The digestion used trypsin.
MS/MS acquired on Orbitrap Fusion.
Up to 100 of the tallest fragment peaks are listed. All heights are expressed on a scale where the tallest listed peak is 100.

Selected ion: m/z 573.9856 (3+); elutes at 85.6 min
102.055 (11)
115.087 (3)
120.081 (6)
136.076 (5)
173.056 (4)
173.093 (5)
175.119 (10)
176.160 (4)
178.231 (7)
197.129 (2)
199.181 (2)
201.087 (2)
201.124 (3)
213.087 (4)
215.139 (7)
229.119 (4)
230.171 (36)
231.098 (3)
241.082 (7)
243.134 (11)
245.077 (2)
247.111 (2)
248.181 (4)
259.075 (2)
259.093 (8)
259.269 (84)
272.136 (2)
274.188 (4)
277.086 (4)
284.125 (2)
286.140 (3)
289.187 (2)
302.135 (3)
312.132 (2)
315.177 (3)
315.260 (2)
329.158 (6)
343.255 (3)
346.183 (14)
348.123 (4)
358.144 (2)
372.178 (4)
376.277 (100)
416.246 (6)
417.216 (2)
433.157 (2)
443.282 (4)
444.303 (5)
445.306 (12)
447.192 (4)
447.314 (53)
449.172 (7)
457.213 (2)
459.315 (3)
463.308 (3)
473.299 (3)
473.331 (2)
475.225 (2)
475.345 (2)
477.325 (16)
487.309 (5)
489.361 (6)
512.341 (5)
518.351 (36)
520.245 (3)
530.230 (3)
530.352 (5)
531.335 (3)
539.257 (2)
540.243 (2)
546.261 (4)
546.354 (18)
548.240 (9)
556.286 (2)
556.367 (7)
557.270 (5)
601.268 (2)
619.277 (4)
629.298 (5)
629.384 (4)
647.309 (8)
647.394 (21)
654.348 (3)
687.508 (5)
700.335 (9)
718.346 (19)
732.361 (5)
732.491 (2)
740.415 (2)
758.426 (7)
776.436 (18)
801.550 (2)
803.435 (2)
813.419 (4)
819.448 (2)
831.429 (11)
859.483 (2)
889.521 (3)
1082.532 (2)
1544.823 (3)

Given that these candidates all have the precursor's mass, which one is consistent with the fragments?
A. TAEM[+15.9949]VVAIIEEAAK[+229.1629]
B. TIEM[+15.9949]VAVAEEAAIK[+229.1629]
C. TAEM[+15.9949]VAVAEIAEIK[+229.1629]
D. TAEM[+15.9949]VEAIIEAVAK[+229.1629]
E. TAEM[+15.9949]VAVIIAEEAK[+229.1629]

The peptide is TAEM[+15.9949]VVAIIEEAAK[+229.1629] (A). b and y ions that find a matching peak: 13 for A, 5 for B, 8 for C, 6 for D and 11 for E.

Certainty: 99%
Assigned peaks:
102.055,immonium E
173.093,b2
201.087,int. AE
215.139,int. IE-28
230.171,intact tag
231.098,int. EE-28
241.082,int. EE-18
243.134,int. IE
247.111,int. M[+15.9949]V
259.075,int. EM[+15.9949]-18
259.093,int. EE
277.086,int. EM[+15.9949]
284.125,b3-18
302.135,b3
346.183,int. M[+15.9949]VV
348.123,int. AEM[+15.9949]
372.178,int. IEE
376.277,y1
417.216,int. M[+15.9949]VVA
447.192,int. AEM[+15.9949]V
447.314,y2
449.172,b4
475.225,int. EM[+15.9949]VV
518.351,y3
520.245,a5
530.230,b5-18
548.240,b5
629.298,b6-18
629.384,y4-18
647.309,b6
647.394,y4
654.348,b7-64
700.335,b7-18
718.346,b7
758.426,y5-18
776.436,y5
803.435,a8
813.419,b8-18
831.429,b8
889.521,y6